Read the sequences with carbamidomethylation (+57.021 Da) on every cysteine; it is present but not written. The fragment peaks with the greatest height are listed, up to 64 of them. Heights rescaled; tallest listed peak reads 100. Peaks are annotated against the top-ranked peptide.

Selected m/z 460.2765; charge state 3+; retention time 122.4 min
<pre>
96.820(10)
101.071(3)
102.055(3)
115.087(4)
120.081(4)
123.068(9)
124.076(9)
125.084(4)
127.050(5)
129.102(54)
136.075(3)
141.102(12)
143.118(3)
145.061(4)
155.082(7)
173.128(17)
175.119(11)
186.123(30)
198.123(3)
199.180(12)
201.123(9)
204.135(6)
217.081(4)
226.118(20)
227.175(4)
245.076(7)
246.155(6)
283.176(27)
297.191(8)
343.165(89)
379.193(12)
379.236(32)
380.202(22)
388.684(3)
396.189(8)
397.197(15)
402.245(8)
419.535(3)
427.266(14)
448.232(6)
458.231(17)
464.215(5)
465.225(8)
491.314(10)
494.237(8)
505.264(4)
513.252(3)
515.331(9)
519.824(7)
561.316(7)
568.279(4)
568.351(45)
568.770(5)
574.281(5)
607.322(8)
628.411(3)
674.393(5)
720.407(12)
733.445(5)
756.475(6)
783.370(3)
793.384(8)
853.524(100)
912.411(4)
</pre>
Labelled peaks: 127.05 = b2-H2O; 145.06 = b2; 175.12 = y1; 226.12 = b3-H2O; 283.18 = internal-PGK; 379.24 = y11³⁺; 402.25 = y3; 427.27 = y8²⁺; 491.31 = y9²⁺; 515.33 = y4; 519.82 = y10²⁺; 568.35 = y11²⁺; 628.41 = y5; 756.48 = y7; 853.52 = y8
Peptide call: GSVPGKPGALLNIR [99%]
Modified residues: none
Molecular formula: C61H107N19O17
Cleavages seen: 10 of 13
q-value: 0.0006
Stretches of unproven order: G1-S2, G8-A9, N12-I13

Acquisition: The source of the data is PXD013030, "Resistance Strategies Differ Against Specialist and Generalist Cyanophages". The sample: organism: Synechococcus; treatment: uninfected. The peptides result from digestion with trypsin. MS/MS on Q Exactive, fragmentation by HCD.